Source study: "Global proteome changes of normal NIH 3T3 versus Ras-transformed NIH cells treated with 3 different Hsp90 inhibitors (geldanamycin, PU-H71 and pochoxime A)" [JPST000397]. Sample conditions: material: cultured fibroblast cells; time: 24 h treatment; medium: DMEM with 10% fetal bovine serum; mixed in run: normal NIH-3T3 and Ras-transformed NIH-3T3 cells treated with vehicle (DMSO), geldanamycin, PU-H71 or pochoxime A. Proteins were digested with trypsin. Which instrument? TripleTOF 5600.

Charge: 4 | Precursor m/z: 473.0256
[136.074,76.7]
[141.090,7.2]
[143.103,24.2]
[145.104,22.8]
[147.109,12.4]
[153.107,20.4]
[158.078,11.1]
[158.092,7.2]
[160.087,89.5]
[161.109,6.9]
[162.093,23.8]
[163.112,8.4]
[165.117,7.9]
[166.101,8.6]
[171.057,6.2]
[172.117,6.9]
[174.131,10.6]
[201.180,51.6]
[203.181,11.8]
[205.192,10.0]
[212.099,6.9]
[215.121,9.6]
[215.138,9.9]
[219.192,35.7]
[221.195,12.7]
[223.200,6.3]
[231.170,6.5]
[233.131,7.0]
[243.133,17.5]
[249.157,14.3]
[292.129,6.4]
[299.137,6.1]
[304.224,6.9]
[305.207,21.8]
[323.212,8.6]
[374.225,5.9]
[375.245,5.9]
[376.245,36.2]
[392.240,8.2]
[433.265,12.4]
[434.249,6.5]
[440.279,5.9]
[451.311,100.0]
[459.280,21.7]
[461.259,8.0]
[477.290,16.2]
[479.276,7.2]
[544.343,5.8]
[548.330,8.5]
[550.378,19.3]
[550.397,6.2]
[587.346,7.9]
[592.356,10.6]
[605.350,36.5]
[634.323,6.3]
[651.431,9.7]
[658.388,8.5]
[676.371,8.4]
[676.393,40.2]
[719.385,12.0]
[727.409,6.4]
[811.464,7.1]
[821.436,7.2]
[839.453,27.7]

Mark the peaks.
136.07 Y immonium
292.13 int. GAY
305.21 tag ion
376.25 b1
451.31 y1
459.28 b2-H2O
477.29 b2
548.33 b3
550.38 y2
587.35 b4-H2O
605.35 b4
651.43 y3
658.39 b5-H2O
676.39 b5
821.44 b6-H2O
839.45 b6

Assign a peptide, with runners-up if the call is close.
- [iTRAQ8plex]-ATAGAYIASQTVK[iTRAQ8plex] (0.99)